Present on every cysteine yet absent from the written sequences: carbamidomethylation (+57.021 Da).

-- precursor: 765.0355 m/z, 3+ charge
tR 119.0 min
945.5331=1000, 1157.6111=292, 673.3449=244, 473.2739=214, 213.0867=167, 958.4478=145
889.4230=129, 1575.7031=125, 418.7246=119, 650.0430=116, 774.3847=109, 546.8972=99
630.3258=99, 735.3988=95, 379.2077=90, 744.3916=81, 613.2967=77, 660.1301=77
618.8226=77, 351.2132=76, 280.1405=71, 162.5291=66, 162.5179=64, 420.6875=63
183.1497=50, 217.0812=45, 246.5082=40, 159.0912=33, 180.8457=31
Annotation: 735.3988 (y6) | 945.5331 (y8) | 473.2739 (y8(2+)) | 1157.6111 (y10) | 280.1405 (b3) | 379.2077 (b4) | 673.3449 (b6) | 774.3847 (b7) | 889.4230 (b8) | 958.4478 (b9-H2O) | 351.2132 (a4) | 213.0867 (PD internal) | 217.0812 (TD internal)
Peptide matches:
- AAHVFFTDSCPDPLFNEVVK [0.90]
PTMs: only the fixed ones
Mass error: -1.7 ppm
Cleavages seen: 8 of 19
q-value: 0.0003

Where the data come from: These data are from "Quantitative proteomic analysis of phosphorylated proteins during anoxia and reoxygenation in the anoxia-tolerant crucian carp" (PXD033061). Sample origin: Carassius carassius. Conditions of this sample: material: brain; extract: phosphopeptides (TiO2 enrichment). Peptides were produced with trypsin as the protease. The instrument used was Q Exactive.